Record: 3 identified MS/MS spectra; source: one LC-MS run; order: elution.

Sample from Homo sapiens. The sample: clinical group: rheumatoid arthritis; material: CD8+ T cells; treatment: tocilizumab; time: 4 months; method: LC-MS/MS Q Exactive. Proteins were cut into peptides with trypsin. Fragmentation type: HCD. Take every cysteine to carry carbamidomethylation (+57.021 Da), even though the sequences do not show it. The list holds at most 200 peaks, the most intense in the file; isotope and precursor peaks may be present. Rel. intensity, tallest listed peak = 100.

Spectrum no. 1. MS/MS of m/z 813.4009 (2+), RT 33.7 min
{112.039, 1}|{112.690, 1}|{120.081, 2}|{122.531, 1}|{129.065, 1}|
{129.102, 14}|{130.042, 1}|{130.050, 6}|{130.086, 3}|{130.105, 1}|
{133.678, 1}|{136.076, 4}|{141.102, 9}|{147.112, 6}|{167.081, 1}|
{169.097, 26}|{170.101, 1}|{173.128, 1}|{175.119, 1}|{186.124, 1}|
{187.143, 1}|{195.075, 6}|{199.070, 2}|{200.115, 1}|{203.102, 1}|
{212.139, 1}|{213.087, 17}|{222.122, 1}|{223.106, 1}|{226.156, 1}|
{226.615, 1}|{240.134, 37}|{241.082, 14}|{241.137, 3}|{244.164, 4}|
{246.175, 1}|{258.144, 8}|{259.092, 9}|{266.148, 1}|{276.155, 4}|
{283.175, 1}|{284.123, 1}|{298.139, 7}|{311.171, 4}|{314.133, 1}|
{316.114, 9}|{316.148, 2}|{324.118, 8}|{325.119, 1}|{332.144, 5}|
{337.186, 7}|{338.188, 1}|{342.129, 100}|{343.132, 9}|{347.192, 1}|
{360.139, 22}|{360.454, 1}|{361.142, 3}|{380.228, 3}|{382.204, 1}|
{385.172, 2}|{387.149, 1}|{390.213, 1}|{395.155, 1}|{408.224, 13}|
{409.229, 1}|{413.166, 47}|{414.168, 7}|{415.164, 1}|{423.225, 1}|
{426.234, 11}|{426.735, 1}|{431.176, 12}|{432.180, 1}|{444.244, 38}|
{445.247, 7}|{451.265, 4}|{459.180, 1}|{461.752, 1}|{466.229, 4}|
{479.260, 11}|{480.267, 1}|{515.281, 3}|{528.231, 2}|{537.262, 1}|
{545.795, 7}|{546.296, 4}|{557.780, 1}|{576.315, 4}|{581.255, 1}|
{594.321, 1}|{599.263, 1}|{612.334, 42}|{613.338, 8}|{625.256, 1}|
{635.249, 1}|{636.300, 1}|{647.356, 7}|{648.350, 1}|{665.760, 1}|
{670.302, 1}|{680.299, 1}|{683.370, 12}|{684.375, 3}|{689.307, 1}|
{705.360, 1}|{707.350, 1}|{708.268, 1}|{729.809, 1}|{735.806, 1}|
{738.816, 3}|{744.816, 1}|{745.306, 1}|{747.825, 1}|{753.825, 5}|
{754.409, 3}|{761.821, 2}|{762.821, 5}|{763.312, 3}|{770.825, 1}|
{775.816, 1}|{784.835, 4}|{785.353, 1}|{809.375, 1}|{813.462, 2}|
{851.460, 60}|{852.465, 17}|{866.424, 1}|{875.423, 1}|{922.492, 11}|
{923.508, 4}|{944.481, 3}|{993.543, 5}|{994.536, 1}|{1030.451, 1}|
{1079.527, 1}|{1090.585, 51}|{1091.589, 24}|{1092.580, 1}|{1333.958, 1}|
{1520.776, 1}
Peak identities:
147.112 → y(1)
276.155 → y(2)
347.192 → y(3)
444.244 → y(4)
515.281 → y(5)
612.334 → y(6)
683.370 → y(7)
754.409 → y(8)
851.460 → y(9)
426.234 → y(9)²⁺
922.492 → y(10)
461.752 → y(10)²⁺
993.543 → y(11)
1090.585 → y(12)
545.795 → y(12)²⁺
129.102 → y(1)-H2O
130.086 → y(1)-NH3
258.144 → y(2)-H2O
594.321 → y(6)-H2O
240.134 → int(APA)
266.148 → int(PAP)
298.139 → int(PAE)
311.171 → int(APAA)
337.186 → int(PAAP)
408.224 → int(PAAPA)
466.229 → int(PAPAE)
479.260 → int(PAAPAA)
241.137 → int(APA) isotope
338.188 → int(PAAP) isotope
409.229 → int(PAAPA) isotope
426.735 → y(9)²⁺ isotope
445.247 → y(4) isotope
480.267 → int(PAAPAA) isotope
546.296 → y(12)²⁺ isotope
613.338 → y(6) isotope
684.375 → y(7) isotope
852.465 → y(9) isotope
1091.589 → y(12) isotope
Peptide: M[+15.9949]SETAPAAPAAPAPAEK
Conf.: strong
Formula: C69H112N18O25S; Theoretical neutral mass: 1624.7767 Da; Matched intensity: 50%

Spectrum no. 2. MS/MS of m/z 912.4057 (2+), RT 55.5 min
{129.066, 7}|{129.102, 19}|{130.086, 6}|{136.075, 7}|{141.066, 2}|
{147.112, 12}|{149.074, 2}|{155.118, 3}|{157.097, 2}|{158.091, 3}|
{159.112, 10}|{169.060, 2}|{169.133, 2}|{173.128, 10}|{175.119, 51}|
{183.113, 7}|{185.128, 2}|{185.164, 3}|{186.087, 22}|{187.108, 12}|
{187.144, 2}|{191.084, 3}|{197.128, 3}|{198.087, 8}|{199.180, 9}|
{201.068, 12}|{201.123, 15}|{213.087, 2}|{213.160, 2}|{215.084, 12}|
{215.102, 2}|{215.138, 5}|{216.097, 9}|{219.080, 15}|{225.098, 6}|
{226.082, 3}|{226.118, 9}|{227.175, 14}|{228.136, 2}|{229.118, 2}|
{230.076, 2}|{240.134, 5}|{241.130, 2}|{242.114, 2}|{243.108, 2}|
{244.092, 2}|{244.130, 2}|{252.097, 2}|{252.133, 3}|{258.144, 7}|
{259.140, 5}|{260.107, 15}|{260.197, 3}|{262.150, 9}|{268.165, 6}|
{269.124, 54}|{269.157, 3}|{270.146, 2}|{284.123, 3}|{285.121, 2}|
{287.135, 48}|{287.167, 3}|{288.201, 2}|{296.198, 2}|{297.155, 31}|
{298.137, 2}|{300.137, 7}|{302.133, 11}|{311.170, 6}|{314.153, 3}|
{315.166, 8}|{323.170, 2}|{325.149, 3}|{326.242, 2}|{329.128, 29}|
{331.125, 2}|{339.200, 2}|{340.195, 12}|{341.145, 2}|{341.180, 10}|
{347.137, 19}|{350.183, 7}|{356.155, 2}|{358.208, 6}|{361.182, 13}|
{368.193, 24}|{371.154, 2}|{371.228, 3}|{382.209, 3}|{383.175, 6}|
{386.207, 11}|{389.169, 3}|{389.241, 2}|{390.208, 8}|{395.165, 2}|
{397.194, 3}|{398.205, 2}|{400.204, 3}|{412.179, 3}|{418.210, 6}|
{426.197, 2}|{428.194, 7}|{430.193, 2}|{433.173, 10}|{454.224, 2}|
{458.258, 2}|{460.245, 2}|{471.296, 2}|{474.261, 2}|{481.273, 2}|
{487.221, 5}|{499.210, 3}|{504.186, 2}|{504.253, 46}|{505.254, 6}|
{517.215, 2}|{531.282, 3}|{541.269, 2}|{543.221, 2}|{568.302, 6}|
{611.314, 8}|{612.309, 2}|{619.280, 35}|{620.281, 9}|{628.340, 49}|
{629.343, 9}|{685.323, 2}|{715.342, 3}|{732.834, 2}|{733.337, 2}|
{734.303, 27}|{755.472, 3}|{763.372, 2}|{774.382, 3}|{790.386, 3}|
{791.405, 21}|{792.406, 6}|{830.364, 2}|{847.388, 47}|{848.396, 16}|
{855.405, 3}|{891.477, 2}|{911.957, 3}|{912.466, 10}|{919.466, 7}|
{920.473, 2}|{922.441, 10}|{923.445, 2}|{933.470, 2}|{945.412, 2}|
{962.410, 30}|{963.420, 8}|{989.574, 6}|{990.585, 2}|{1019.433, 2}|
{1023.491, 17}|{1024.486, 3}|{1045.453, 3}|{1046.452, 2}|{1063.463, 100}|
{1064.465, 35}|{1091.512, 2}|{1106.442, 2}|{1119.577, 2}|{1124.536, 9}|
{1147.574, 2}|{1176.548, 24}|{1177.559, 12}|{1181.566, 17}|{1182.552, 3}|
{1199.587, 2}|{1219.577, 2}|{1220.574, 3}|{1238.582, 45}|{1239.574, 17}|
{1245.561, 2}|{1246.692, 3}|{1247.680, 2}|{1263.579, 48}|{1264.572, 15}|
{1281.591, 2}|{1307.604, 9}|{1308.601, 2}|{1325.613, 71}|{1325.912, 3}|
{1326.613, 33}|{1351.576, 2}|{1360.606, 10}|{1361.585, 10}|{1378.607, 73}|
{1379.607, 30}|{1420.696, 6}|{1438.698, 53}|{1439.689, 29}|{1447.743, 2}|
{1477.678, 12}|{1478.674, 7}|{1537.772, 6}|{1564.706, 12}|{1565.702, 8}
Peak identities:
175.119 → y(1)
262.150 → y(2)
390.208 → y(3)
504.253 → y(4)
619.280 → y(5)
734.303 → y(6)
847.388 → y(7)
962.410 → y(8)
1063.463 → y(9)
1176.548 → y(10)
1263.579 → y(11)
1378.607 → y(12)
1477.678 → y(13)
1564.706 → y(14)
129.066 → b(2)
260.107 → b(3)
347.137 → b(4)
158.091 → y(1)-NH3
487.221 → y(4)-NH3
830.364 → y(7)-NH3
1045.453 → y(9)-H2O
1245.561 → y(11)-H2O
1360.606 → y(12)-H2O
1361.585 → y(12)-NH3
329.128 → b(4)-H2O
428.194 → b(5)-H2O
543.221 → b(6)-H2O
159.112 → int(SV-CO)
173.128 → int(SI-CO)
183.113 → int(SI-H2O)
187.108 → int(SV)
187.144 → int(IT-CO)
191.084 → int(MS-CO)
197.128 → int(IT-H2O)
198.087 → int(QS-H2O)
201.068 → int(MS-H2O)
201.123 → int(SI)
215.102 → int(VD)
215.138 → int(IT)
216.097 → int(QS)
219.080 → int(MS)
229.118 → int(DL)
230.076 → int(DN)
243.108 → int(NQ)
284.123 → int(SVD-H2O)
302.133 → int(SVD)
389.169 → int(SVDS)
433.173 → int(MSVD)
505.254 → y(4) isotope
620.281 → y(5) isotope
848.396 → y(7) isotope
963.420 → y(8) isotope
1046.452 → y(9)-H2O isotope
1064.465 → y(9) isotope
1177.559 → y(10) isotope
1264.572 → y(11) isotope
1379.607 → y(12) isotope
1478.674 → y(13) isotope
1565.702 → y(14) isotope
Peptide: GAMSVDSITDLDDNQSR
Conf.: very strong
Formula: C71H118N22O32S; Theoretical neutral mass: 1822.8003 Da; Matched intensity: 47%
Likely also present: ANTVLSGGTTMYPGIADR (2+), giving b(2) 186.087, b(3) 287.135, y(3) 361.182, y(6) 628.340, y(7) 791.405, y(8) 922.441, y(9) 1023.491, y(10) 1124.536, y(11) 1181.566, y(12) 1238.582, y(13) 1325.613, y(14) 1438.698, y(15) 1537.772

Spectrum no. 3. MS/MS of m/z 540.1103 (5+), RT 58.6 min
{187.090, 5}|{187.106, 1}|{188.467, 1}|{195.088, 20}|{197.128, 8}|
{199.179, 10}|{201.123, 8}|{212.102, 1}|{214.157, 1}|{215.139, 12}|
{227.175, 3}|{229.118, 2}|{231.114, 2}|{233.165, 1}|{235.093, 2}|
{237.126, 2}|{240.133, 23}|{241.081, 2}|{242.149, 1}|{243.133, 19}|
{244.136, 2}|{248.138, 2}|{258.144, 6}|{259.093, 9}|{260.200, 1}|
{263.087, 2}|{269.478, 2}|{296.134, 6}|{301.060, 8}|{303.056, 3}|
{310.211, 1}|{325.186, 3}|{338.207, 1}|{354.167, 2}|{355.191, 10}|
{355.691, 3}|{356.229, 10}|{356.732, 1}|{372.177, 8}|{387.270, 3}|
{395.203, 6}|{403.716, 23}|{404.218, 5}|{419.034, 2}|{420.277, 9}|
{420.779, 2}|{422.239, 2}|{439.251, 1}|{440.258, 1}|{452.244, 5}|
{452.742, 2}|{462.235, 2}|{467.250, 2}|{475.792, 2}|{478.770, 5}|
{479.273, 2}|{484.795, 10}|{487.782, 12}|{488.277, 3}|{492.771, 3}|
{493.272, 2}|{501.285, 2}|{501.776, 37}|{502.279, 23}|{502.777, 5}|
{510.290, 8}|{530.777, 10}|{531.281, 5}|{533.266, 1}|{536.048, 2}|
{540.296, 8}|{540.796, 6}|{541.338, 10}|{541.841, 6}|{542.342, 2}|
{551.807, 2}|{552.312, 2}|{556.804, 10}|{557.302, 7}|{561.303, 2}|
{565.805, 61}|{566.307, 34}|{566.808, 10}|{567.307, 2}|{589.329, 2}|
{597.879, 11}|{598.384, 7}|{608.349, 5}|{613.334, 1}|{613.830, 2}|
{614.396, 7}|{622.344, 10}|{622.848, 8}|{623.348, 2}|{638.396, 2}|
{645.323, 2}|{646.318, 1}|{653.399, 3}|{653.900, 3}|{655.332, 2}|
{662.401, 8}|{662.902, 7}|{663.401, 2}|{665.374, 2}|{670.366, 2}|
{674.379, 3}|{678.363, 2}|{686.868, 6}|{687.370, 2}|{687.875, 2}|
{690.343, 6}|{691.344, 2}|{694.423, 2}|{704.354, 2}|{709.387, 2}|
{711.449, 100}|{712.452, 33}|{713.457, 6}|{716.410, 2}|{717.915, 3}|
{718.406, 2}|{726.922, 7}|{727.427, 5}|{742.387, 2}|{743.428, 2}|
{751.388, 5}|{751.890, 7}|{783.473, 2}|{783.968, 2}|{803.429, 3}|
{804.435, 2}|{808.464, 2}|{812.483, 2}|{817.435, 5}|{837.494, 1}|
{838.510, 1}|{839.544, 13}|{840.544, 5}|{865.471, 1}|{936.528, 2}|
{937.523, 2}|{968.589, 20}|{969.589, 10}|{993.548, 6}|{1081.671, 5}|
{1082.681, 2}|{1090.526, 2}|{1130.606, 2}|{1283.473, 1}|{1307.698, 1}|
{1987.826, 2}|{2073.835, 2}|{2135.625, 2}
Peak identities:
387.270 → y(3)
614.396 → y(6)
711.449 → y(7)
356.229 → y(7)²⁺
839.544 → y(8)
420.277 → y(8)²⁺
968.589 → y(9)
484.795 → y(9)²⁺
1081.671 → y(10)
597.879 → y(11)²⁺
662.401 → y(12)²⁺
726.922 → y(13)²⁺
783.473 → y(14)²⁺
195.088 → b(2)
296.134 → b(3)
395.203 → b(4)
355.191 → b(7)²⁺
237.126 → b(7)³⁺
403.716 → b(8)²⁺
269.478 → b(8)³⁺
452.244 → b(9)²⁺
501.776 → b(10)²⁺
1130.606 → b(11)
565.805 → b(11)²⁺
622.344 → b(12)²⁺
686.868 → b(13)²⁺
751.388 → b(14)²⁺
694.423 → y(7)-NH3
475.792 → y(9)-H2O²⁺
653.399 → y(12)-H2O²⁺
717.915 → y(13)-H2O²⁺
718.406 → y(13)-NH3²⁺
492.771 → b(10)-H2O²⁺
556.804 → b(11)-H2O²⁺
613.334 → b(12)-H2O²⁺
613.830 → b(12)-NH3²⁺
678.363 → b(13)-NH3²⁺
742.387 → b(14)-H2O²⁺
197.128 → int(PV)
199.179 → int(LI-CO)
201.123 → int(TV)
212.102 → int(PGG)
215.139 → int(IE-CO)
227.175 → int(LI)
240.133 → int(EK-H2O)
241.081 → int(EE-H2O)
242.149 → int(QI)
243.133 → int(IE)
258.144 → int(EK)
259.093 → int(EE)
325.186 → int(PVQ)
354.167 → int(IEE-H2O)
372.177 → int(IEE)
422.239 → int(PPVQ)
244.136 → int(IE) isotope
355.691 → b(7)²⁺ isotope
356.732 → y(7)²⁺ isotope
404.218 → b(8)²⁺ isotope
420.779 → y(8)²⁺ isotope
452.742 → b(9)²⁺ isotope
493.272 → b(10)-H2O²⁺ isotope
502.279 → b(10)²⁺ isotope
502.777 → b(10)²⁺ 2nd isotope
557.302 → b(11)-H2O²⁺ isotope
566.307 → b(11)²⁺ isotope
566.808 → b(11)²⁺ 2nd isotope
567.307 → b(11)²⁺ 3rd isotope
598.384 → y(11)²⁺ isotope
622.848 → b(12)²⁺ isotope
623.348 → b(12)²⁺ 2nd isotope
653.900 → y(12)-H2O²⁺ isotope
662.902 → y(12)²⁺ isotope
663.401 → y(12)²⁺ 2nd isotope
687.370 → b(13)²⁺ isotope
687.875 → b(13)²⁺ 2nd isotope
712.452 → y(7) isotope
713.457 → y(7) 2nd isotope
727.427 → y(13)²⁺ isotope
751.890 → b(14)²⁺ isotope
783.968 → y(14)²⁺ isotope
840.544 → y(8) isotope
969.589 → y(9) isotope
1082.681 → y(10) isotope
Peptide: HGTVASRPPVQIEELIEKPGGIIVR selected as M+1
Conf.: strong
Formula: C120H203N35O35; Theoretical neutral mass: 2694.5181 Da; Matched intensity: 78%